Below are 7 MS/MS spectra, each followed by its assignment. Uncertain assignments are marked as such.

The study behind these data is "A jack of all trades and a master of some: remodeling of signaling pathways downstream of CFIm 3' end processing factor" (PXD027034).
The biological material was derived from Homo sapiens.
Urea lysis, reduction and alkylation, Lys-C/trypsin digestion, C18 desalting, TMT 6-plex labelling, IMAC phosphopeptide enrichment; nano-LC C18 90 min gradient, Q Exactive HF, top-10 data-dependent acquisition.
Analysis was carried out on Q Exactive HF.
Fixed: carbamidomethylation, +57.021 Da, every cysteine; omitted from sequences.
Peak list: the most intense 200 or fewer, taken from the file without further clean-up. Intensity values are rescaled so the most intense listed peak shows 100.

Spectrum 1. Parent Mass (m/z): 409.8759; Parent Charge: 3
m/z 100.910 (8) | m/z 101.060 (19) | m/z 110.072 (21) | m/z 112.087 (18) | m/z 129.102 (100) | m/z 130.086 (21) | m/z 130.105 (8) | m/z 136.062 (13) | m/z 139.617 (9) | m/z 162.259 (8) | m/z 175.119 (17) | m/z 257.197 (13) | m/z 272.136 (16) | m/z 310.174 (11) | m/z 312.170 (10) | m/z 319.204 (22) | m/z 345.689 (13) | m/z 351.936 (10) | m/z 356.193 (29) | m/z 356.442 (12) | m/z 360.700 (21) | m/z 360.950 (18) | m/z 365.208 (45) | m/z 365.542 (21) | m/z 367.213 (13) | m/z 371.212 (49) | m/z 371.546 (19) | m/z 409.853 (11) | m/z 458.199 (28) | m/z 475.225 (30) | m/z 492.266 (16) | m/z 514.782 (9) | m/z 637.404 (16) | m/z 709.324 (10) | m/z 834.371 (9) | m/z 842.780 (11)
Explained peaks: none
Sequence: none found

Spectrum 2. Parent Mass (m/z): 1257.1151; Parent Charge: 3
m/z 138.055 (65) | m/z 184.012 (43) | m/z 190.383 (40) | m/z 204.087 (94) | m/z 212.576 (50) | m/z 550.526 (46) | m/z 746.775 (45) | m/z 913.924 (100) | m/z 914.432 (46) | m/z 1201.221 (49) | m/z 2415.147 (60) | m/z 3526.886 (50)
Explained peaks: none
Sequence: no confident match

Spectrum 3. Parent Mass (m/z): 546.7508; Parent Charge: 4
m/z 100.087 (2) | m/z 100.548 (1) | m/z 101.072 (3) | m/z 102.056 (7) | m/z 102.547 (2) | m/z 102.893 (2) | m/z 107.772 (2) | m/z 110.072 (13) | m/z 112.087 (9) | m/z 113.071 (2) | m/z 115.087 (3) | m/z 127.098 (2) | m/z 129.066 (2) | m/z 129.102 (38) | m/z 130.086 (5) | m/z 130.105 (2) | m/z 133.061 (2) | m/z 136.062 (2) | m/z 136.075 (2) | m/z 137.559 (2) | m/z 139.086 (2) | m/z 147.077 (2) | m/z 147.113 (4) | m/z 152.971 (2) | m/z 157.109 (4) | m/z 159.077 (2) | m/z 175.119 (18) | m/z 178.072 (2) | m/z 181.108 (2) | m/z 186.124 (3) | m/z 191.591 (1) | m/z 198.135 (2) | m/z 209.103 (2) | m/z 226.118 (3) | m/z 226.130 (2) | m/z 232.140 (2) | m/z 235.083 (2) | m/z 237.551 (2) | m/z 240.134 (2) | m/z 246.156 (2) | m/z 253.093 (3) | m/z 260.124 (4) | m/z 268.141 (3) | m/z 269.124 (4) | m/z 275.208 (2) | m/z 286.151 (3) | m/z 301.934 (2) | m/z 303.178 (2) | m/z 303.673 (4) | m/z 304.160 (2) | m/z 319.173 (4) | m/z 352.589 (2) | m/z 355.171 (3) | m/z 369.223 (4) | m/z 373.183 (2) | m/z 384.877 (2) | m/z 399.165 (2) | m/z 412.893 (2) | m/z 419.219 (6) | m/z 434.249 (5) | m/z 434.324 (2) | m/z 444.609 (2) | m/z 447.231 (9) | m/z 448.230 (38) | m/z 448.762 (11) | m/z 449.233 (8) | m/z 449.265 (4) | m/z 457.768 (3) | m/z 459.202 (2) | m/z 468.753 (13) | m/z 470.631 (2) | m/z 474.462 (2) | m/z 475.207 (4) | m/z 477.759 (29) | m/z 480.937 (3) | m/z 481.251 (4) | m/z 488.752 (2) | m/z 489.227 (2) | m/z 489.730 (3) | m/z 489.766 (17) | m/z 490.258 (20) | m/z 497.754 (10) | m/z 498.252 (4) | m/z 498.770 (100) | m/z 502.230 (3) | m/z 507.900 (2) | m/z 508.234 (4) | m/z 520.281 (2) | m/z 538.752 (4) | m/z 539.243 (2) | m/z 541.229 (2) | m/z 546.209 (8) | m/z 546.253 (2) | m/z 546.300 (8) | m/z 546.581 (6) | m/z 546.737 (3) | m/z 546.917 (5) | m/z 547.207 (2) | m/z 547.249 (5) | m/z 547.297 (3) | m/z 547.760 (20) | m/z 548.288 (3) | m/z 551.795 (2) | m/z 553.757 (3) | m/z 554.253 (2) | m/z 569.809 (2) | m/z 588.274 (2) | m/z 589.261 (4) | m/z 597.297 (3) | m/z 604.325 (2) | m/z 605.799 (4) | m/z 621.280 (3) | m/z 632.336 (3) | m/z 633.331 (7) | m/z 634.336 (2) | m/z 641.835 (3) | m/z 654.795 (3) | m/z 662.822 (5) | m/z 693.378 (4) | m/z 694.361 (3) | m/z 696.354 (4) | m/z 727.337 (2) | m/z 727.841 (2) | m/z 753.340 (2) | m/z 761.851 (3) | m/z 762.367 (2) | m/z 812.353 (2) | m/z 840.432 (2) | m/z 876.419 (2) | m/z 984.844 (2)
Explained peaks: none
Sequence: unassigned

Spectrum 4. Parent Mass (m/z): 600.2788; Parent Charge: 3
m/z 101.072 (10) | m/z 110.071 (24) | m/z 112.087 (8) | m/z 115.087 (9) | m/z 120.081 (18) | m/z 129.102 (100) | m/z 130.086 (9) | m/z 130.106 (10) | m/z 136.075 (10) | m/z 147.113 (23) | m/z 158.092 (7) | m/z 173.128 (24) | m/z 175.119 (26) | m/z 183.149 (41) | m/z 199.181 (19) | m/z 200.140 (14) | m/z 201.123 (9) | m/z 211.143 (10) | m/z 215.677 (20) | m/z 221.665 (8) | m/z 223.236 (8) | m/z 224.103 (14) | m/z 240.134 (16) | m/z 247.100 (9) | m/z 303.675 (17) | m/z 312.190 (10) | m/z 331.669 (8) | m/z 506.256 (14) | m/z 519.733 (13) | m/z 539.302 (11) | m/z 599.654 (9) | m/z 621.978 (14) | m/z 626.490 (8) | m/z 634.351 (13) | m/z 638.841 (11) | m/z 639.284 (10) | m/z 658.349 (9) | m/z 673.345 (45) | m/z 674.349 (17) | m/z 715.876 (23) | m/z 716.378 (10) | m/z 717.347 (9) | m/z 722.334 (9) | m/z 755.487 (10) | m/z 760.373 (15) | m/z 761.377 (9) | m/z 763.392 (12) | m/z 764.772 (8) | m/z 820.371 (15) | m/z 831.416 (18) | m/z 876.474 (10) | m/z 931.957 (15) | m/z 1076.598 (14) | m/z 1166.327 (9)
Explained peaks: 112.087 [immonium R-NH3], 158.092 [y1-NH3], 175.119 [y1], 506.256 [y4], 634.351 [y5], 638.841 [y11 2+], 658.349 [y12-H2O 2+], 715.876 [y13 2+], 716.378 [y13 2+ M+1], 763.392 [y6], 876.474 [y7], 1076.598 [y9]
Sequence: NSS[Phospho]PGEASLLEKETTR, probability 0.75; NS[Phospho]SPGEASLLEKETTR, probability 0.25
These differ only in where the modification sits.
From protein: Nucleolar protein 8 (NOL8, Q76FK4)

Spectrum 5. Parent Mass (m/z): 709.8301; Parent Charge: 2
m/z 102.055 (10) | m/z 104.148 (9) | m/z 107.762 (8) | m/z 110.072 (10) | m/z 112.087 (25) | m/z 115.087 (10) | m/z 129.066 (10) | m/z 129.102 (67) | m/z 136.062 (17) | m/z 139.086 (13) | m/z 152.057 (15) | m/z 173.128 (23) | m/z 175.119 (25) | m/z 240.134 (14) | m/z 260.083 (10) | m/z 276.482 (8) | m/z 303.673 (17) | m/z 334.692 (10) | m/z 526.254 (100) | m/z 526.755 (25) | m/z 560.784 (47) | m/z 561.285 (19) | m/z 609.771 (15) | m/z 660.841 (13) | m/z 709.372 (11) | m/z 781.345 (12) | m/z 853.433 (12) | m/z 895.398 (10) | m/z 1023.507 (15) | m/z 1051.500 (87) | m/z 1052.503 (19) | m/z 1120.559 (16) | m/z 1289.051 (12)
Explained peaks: none
Sequence: not identified

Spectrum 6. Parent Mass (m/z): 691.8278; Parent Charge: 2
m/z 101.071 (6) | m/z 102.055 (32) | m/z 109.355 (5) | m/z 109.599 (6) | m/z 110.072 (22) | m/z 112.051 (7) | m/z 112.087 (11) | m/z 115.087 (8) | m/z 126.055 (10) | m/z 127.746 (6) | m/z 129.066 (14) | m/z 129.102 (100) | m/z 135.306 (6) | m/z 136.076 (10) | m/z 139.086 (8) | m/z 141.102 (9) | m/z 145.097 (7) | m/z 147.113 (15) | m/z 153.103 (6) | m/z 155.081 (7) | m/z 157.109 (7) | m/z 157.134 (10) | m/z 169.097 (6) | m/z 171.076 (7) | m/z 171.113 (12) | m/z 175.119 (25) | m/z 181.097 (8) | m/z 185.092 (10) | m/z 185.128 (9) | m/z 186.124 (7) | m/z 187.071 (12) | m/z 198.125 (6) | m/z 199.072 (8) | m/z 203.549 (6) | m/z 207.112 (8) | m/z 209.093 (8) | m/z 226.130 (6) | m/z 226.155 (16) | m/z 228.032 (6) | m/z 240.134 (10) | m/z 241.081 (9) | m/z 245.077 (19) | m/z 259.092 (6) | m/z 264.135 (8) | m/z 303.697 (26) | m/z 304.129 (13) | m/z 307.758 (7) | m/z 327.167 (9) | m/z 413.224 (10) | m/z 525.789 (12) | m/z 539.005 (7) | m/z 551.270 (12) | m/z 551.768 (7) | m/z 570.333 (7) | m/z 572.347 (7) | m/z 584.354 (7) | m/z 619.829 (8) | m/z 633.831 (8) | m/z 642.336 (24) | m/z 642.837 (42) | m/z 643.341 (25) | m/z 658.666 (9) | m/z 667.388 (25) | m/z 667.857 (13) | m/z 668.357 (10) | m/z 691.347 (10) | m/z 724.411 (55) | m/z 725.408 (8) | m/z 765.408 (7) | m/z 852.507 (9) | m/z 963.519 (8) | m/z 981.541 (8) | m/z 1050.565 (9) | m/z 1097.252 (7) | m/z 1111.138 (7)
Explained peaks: 102.055 [immonium E], 112.087 [immonium R-NH3], 136.076 [immonium Y], 157.109 [y1-H2O], 175.119 [y1], 207.112 [a2], 304.129 [b3-H3PO4], 525.789 [y10-H3PO4 2+], 570.333 [y5], 642.837 [precursor-H3PO4 2+], 643.341 [precursor-H3PO4 2+ M+1], 667.388 [y6], 724.411 [y7], 725.408 [y7 M+1], 852.507 [y8], 963.519 [y9-H2O], 981.541 [y9], 1050.565 [y10-H3PO4]
Sequence: AYS[Phospho]EKGPPANIR, probability 0.99
Modified residues: phosphorylation on S3; Formula: C57H92N17O21P; Calculated mass: 1381.6391 Da; Error: +1.4 ppm; Bonds covered: 6 of 11; From protein: Uncharacterized protein KIAA1671 (KIAA1671, Q9BY89); Order not fixed by the main ion series: A1-S3, P8-I11

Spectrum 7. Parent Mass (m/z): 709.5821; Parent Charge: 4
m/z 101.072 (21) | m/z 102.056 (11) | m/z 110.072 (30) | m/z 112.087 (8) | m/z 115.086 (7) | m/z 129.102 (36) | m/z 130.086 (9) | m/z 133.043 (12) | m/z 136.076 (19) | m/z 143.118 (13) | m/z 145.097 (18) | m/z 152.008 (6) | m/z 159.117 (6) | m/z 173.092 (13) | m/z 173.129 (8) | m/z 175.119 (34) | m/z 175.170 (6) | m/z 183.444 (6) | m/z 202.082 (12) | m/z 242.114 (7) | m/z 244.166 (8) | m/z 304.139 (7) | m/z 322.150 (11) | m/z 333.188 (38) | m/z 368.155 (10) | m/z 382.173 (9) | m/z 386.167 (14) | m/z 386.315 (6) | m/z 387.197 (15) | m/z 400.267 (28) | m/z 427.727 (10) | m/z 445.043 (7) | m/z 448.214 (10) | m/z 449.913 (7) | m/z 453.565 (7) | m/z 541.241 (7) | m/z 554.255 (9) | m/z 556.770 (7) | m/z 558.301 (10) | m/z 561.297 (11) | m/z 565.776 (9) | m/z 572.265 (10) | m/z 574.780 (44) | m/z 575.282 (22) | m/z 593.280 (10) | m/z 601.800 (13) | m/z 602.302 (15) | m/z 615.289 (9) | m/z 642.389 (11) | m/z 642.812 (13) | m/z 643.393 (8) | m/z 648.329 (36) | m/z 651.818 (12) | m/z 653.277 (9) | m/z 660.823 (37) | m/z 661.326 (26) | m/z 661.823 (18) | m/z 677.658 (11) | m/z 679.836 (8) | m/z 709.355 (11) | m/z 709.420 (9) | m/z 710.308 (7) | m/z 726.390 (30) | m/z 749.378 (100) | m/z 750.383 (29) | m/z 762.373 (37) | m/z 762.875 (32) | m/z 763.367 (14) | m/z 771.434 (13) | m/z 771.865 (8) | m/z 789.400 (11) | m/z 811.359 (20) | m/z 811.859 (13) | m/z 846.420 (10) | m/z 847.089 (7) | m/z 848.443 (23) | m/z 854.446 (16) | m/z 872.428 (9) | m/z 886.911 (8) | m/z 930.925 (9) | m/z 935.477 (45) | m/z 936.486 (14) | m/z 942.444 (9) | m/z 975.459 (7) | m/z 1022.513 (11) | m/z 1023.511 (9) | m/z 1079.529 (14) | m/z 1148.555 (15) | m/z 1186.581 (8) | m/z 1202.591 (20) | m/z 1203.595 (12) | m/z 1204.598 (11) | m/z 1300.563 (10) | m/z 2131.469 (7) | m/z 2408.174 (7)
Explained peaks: none
Sequence: no reliable match